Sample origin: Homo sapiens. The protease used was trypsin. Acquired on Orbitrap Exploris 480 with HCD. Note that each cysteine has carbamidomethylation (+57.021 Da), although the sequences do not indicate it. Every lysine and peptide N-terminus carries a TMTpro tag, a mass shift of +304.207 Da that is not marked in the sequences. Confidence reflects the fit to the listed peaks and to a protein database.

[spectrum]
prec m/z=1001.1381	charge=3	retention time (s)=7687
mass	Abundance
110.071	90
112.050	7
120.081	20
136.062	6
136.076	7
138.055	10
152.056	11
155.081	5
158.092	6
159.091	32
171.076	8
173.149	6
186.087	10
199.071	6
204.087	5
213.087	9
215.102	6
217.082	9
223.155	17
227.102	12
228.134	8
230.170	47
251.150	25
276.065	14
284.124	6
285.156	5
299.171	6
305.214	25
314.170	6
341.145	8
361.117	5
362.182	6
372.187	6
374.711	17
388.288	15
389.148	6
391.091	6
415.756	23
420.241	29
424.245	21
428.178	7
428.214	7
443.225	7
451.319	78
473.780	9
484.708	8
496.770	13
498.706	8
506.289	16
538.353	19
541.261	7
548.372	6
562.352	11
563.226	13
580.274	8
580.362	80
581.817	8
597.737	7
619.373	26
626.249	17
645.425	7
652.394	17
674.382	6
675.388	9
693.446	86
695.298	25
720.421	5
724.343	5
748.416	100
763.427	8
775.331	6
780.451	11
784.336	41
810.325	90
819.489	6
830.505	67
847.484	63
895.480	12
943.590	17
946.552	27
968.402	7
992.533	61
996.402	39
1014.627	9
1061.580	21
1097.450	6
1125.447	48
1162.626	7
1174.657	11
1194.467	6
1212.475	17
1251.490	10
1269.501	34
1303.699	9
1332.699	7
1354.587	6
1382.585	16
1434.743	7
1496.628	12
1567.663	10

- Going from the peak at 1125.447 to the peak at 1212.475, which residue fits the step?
  That is a gap of 87.028, so it matches serine (S) (residue mass 87.032).

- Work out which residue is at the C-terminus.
  K (lysine).

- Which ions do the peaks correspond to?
  immonium H 110.071, NA-CO internal 158.092, immonium W 159.091, NA internal 186.087, ES-H2O internal 199.071, ES internal 217.082, LH-CO internal 223.155, LN internal 228.134, LH internal 251.150, CD internal 276.065, GLN internal 285.156, LNA internal 299.171, tag ion 305.214, ECA internal 361.117, SGLN internal 372.187, CDD internal 391.091, y4^2 415.756, b1 420.241, y1 451.319, y2-H2O 562.352, b2 580.274, y2 580.362, y3 693.446, b3 695.298, b4 810.325, y4 830.505, y5 943.590, b5 996.402, y6 1014.627, a6 1097.450, b6 1125.447, y7 1174.657, b7-H2O 1194.467, b7 1212.475, b8-H2O 1251.490, b8 1269.501, y8 1303.699, a9 1354.587, b9 1382.585, y9 1434.743, b10 1496.628, b11 1567.663

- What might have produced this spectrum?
  DCDDWESGLNAMECALHLEK (0.99)